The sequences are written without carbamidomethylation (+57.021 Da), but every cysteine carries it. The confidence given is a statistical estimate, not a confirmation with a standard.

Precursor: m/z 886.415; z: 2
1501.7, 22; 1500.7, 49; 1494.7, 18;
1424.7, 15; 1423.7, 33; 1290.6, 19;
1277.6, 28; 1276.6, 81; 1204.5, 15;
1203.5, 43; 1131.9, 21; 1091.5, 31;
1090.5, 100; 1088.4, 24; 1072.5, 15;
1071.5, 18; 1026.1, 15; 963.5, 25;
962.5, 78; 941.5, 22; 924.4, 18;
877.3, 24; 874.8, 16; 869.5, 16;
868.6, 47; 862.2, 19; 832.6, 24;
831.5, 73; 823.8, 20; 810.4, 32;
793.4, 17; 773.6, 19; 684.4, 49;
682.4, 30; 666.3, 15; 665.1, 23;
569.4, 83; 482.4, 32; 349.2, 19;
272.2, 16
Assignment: YNAFWQMFDSPIPR, near certain
Chemical formula: C84H114N20O21S; Intensity explained: 83%; Cleavages seen: 10 of 13; Measured neutral mass: 1770.815 Da
Assigned peaks:
* 1090.5 = y9
* 569.4 = y5
* 1276.6 = y10
* 962.5 = y8
* 831.5 = y7
* 1500.7 = b12
* 684.4 = y6
* 1203.5 = b9
* 1423.7 = y11
* 810.4 = b6
* 482.4 = y4
* 1091.5 = y9 isotope
* 682.4 = b5
* 1277.6 = y10 isotope
* 963.5 = y8 isotope
* 877.3 = precursor-H2O++
* 832.6 = y7 isotope
* 1088.4 = b8
* 1501.7 = b12 isotope
* 941.5 = b7
* 349.2 = b3
* 1290.6 = b10
* 1494.7 = y12
* 924.4 = b7-NH3
* 1071.5 = b8-NH3
* 793.4 = b6-NH3
* 272.2 = y2
* 666.3 = y6-H2O
* 1204.5 = b9 isotope
* 1424.7 = y11 isotope

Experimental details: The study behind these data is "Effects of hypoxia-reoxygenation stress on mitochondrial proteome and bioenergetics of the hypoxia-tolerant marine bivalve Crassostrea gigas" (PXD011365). Origin (species): Magallana gigas. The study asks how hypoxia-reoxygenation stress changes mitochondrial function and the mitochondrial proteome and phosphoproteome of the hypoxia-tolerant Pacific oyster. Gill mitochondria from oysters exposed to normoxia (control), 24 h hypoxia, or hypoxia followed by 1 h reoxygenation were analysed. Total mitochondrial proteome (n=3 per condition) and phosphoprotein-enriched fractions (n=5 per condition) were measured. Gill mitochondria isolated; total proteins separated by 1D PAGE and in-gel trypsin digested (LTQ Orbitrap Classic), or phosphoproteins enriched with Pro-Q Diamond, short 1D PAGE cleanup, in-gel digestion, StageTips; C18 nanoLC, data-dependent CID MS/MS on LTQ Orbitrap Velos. Sample details: material: gill mitochondria; extract: phosphoprotein-enriched mitochondrial proteins. Digestion protease: trypsin. Fragment tolerance: 0.5 m/z.